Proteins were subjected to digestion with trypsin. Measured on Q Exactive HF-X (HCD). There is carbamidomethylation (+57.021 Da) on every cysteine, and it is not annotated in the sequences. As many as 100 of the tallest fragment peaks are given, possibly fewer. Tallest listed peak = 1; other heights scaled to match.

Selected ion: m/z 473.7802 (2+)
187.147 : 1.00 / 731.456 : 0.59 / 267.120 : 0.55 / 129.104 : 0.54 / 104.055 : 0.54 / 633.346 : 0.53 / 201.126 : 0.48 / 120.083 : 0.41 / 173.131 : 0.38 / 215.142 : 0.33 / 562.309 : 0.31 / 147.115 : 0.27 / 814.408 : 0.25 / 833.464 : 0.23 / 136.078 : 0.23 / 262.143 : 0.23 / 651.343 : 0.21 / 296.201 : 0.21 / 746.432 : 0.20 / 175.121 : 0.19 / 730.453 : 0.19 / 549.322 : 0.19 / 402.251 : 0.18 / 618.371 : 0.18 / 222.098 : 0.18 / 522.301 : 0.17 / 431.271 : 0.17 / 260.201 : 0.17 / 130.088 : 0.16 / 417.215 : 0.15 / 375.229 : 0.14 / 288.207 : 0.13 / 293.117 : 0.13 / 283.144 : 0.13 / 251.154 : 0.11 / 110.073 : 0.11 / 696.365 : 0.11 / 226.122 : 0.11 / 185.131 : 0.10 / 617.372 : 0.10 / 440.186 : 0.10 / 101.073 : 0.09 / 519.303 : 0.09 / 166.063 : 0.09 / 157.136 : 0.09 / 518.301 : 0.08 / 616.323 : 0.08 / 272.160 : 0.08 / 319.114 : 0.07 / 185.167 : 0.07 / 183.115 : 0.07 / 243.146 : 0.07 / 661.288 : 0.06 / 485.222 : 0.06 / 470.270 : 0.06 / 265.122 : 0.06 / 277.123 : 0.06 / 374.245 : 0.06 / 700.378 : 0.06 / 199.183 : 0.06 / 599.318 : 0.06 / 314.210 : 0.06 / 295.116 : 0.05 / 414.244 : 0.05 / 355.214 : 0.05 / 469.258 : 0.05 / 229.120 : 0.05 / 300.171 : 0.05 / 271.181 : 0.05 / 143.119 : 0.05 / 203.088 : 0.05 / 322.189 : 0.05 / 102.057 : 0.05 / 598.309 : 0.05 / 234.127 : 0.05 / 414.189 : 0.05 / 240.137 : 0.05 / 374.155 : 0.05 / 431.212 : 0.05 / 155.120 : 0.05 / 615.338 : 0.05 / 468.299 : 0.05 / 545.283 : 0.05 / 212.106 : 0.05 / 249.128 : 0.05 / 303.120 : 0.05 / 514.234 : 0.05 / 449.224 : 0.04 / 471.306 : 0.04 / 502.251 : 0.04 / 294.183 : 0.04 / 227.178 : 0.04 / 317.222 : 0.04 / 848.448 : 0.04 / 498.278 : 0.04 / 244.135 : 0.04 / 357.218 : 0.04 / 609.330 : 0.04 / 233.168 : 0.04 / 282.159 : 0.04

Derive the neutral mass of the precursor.
945.546 Da, where the mass equals 2 times (m/z − 1.00728).

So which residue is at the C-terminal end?
Leucine or isoleucine (L/I)

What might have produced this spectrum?
LSIAMGNKI
Confidence in the match: confident

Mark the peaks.
mz,ion
104.055,imm M
173.131,a2
183.115,b2-18
201.126,b2
260.201,y2
296.201,b3-18
300.171,internal-GNK
314.210,b3
357.218,y3-17
374.155,internal-AMGN
374.245,y3
414.244,y4-17
431.212,internal-MGNK
431.271,y4
498.278,b5-18
545.283,y5-17
562.309,y5
616.323,y6-17
633.346,y6
746.432,y7
833.464,y8
Further peaks fit a co-eluting peptide: MYEFLDK (2+), giving y1 147.115, y2 262.143, b2 295.116, y3 375.229, y4 522.301, y5 651.343, y6 814.408